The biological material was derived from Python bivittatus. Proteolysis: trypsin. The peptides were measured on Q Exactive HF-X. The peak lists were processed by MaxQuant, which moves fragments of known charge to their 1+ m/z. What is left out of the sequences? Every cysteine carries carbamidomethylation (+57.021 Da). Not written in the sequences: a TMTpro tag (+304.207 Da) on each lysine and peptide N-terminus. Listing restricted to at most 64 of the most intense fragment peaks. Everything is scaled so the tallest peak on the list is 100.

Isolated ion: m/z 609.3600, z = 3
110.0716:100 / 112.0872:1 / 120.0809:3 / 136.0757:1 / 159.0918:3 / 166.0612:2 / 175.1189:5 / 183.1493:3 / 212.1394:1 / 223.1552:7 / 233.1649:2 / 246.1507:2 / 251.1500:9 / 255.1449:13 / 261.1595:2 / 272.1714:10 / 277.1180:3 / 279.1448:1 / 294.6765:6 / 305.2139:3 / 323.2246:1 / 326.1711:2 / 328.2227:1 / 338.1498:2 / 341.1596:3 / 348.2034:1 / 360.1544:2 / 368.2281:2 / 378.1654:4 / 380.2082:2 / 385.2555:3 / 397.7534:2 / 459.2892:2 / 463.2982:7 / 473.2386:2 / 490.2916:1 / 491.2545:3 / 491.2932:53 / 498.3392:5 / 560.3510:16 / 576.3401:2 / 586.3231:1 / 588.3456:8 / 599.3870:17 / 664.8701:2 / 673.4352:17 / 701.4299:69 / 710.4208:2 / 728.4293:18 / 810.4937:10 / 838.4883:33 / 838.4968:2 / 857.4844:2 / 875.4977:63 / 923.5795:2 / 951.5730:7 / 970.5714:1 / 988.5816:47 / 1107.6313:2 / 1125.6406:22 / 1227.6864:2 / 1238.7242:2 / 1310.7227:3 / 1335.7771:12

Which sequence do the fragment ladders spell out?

Given a precursor m/z of 609.3600 and a charge of 3+, the neutral mass equals 1825.058 Da.

y series (read from the C-terminus; start 19.018, water plus a proton):
y1 175.1189: +156.1011 = R
y2 272.1714: +97.0525 = P
y3 385.2555: +113.0841 = L/I
y4 498.3392: +113.0837 = L/I
y5 599.3870: +101.0478 = T
y6 728.4293: +129.0423 = E
y7 875.4977: +147.0684 = F
y8 988.5816: +113.0839 = L/I
y9 1125.6406: +137.0590 = H
y10 1238.7242: +113.0836 = L/I
y11 1335.7771: +97.0529 = P
The whole peptide (MH+) lies 490.29 above the last y ion, matching W with the terminal +304.21

Here is the b series, read from the N-terminus and starting from a proton (1.007):
b1 491.2932: +490.2859 = W with the terminal +304.21
b2 588.3456: +97.0524 = P
b3 701.4299: +113.0843 = L/I
b4 838.4883: +137.0584 = H
b5 951.5730: +113.0847 = L/I
b7 1227.6864: +276.1134 = maybe E + F; order not shown

The match is the peptide WPIHLFETLLPR. Its calculated mass is 1825.058 Da. Telling L from I takes more than these masses.

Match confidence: firm
Annotation:
110.0716 imm(H)
112.0872 imm(R-NH3)
120.0809 imm(F)
159.0918 imm(W)
175.1189 y1
223.1552 int. IH-CO
233.1649 int. LF-CO
251.1500 int. IH
255.1449 y2-NH3
261.1595 int. LF
272.1714 y2
277.1180 int. FE
305.2139 cleaved tag
328.2227 int. TLL
348.2034 int. PIH
360.1544 int. FET-H2O
368.2281 y3-NH3
378.1654 int. FET
385.2555 y3
463.2982 a1
491.2932 b1
498.3392 y4
560.3510 a2
588.3456 b2
599.3870 y5
664.8701 b8^2+
673.4352 a3
701.4299 b3
710.4208 y6-H2O
728.4293 y6
810.4937 a4
838.4883 b4
857.4844 y7-H2O
875.4977 y7
923.5795 a5
951.5730 b5
970.5714 y8-H2O
988.5816 y8
1107.6313 y9-H2O
1125.6406 y9
1227.6864 b7
1238.7242 y10
1310.7227 b8-H2O
1335.7771 y11